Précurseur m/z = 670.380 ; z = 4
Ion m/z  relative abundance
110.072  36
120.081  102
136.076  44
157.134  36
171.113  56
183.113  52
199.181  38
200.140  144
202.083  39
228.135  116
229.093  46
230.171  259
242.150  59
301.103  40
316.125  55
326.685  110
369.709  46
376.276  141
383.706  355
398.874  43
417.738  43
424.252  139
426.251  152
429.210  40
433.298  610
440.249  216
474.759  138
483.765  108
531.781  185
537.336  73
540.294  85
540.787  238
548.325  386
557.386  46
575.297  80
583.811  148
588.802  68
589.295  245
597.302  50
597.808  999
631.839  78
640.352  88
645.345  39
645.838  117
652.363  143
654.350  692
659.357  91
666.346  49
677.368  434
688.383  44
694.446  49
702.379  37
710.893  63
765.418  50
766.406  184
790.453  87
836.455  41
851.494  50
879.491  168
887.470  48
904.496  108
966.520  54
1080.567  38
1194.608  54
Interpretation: [TMT6plex]-GHLDNISNNLLIGAINIENGK[TMT6plex] with an M+1 precursor (confidence 90%)
Theoretical neutral mass: 2676.4965 Da | Backbone bonds with an ion: 12 of 20 | Precursor neutral mass: 2677.491 Da (M+1 peak) | Stretches of unproven order: G1-H2, I12-N19
Peak labels: 110.072 = immonium H; 171.113 = int. IG; 200.140 = int. NI-CO; 202.083 = int. SN; 228.135 = int. NI; 229.093 = int. NN; 230.171 = tag ion; 242.150 = int. IGA; 316.125 = int. SNN; 326.685 = b4^2; 376.276 = y1; 383.706 = b5^2; 424.252 = b2; 429.210 = int. NISN; 433.298 = y2; 440.249 = b6^2; 474.759 = b7-H2O^2; 483.765 = b7^2; 531.781 = b8-H2O^2; 537.336 = b3; 540.787 = b8^2; 588.802 = b9-H2O^2; 589.295 = b9-NH3^2; 597.808 = b9^2; 645.345 = b10-H2O^2; 645.838 = b10-NH3^2; 652.363 = b4; 654.350 = b10^2; 659.357 = y4-NH3; 702.379 = b11-NH3^2; 710.893 = b11^2; 766.406 = b5; 851.494 = a6; 879.491 = b6; 966.520 = b7; 1080.567 = b8; 1194.608 = b9

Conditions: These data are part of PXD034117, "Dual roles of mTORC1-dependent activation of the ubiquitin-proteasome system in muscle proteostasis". This one is from Mus musculus. Sample conditions: material: skeletal muscle. Proteins were digested with trypsin. Spectrometer: Q Exactive HF.